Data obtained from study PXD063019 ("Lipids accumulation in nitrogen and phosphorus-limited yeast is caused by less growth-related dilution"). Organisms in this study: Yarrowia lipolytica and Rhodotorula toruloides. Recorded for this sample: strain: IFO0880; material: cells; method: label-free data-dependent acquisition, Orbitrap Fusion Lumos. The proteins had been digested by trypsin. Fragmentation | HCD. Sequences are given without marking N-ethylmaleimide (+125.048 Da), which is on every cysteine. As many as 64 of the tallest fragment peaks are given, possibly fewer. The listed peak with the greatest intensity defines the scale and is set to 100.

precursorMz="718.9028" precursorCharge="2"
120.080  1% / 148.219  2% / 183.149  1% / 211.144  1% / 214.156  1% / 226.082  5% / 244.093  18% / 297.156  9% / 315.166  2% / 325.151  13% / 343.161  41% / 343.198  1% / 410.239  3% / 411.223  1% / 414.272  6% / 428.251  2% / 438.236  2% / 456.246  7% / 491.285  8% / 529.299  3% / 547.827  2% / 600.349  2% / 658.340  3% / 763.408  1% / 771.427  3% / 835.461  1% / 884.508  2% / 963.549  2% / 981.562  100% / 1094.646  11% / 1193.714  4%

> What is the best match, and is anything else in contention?
ENVIPLIEDGPLK
Posterior probability: 0.99
Also possible: none close

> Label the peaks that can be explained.
y9: 981.562
b3: 343.161
b2: 244.093
b3-H2O: 325.151
y10: 1094.646
y9++: 491.285
b4: 456.246
y4: 414.272
b2-H2O: 226.082
y11: 1193.714
y6: 658.340
y7: 771.427
y5: 529.299
a4: 428.251
b4-H2O: 438.236
a3: 315.166
y8: 884.508
y9-H2O: 963.549
y10++: 547.827
IP-CO internal: 183.149
IP internal: 211.144

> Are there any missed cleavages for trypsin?
None present.

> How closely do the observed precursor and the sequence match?
Error -0.8 ppm vs. calculated m/z 718.9034.

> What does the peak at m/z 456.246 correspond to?
The identity of the m/z 456.246 peak is b4: the first 4 residues (ENVI), charge 1+.

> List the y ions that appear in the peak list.
y4, y5, y6, y7, y8, y9, y10 and y11.